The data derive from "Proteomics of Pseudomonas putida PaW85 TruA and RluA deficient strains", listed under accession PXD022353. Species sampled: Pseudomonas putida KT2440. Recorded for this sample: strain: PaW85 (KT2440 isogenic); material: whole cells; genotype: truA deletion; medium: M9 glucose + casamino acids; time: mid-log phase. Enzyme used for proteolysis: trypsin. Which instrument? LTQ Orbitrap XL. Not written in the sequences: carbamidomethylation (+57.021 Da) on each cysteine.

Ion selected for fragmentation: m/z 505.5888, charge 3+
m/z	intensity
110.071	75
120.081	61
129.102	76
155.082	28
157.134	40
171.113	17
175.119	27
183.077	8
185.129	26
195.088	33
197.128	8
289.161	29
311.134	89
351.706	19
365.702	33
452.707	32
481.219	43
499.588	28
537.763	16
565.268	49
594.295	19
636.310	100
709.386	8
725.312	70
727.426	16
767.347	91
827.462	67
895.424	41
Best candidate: QAQLLGHMAFEGGR
P(correct): 99%
Share of listed intensity explained: 65%
Cleavages seen: 9 of 13
Protein's organism: Pseudomonas putida
Ion assignments: 110.071 (imm H) | 120.081 (imm F) | 171.113 (int. LG) | 175.119 (y_1) | 183.077 (b_2-NH3) | 195.088 (int. GH) | 289.161 (y_3) | 311.134 (b_3-NH3) | 365.702 (b_7-H2O²⁺) | 452.707 (y_8²⁺) | 481.219 (y_9²⁺) | 499.588 (p-H2O³⁺) | 537.763 (y_10²⁺) | 565.268 (y_5) | 594.295 (y_11²⁺) | 636.310 (y_6) | 767.347 (y_7)